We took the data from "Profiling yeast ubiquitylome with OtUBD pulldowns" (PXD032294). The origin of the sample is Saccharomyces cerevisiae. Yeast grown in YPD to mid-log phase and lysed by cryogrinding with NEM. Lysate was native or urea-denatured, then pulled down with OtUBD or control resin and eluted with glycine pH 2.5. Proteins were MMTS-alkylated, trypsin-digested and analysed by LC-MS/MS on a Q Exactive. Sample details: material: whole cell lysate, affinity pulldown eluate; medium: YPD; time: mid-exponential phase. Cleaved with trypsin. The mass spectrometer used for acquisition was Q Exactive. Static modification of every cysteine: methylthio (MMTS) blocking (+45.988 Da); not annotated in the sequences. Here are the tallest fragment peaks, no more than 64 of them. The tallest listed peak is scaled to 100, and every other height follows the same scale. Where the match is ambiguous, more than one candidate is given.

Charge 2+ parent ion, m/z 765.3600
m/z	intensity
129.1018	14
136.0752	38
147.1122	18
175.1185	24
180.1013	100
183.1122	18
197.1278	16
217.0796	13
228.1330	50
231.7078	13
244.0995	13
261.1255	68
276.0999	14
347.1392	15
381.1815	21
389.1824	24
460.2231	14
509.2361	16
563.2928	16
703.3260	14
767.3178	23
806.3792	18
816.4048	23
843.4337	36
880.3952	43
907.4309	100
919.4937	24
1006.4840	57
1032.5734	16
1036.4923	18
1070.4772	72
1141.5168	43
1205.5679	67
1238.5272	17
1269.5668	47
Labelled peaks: immonium Y at 136.0752; y1 at 175.1185; b2-CH4SO at 197.1278; b2 at 261.1255; internal M[+15.9949]Q at 276.0999; internal M[+15.9949]QA at 347.1392; b3 at 389.1824; b4 at 460.2231; y4 at 563.2928; y6 at 806.3792; y7 at 907.4309; y8-CH4SO at 1006.4840; y8 at 1070.4772; y9 at 1141.5168; y10 at 1269.5668
Top hit: LM[+15.9949]QAYTNEQM[+15.9949]LR - high
Mods: oxidation on M2 and oxidation on M10
Formula: C63H104N18O22S2
Calculated monoisotopic mass: 1528.7014 Da
Explained intensity: 50%
Bond coverage: 7 of 11
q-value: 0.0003
From protein: Putative zinc metalloproteinase YIL108W (YIL108W, P40483)
Organism: Saccharomyces cerevisiae
Neutral mass: 1528.705 Da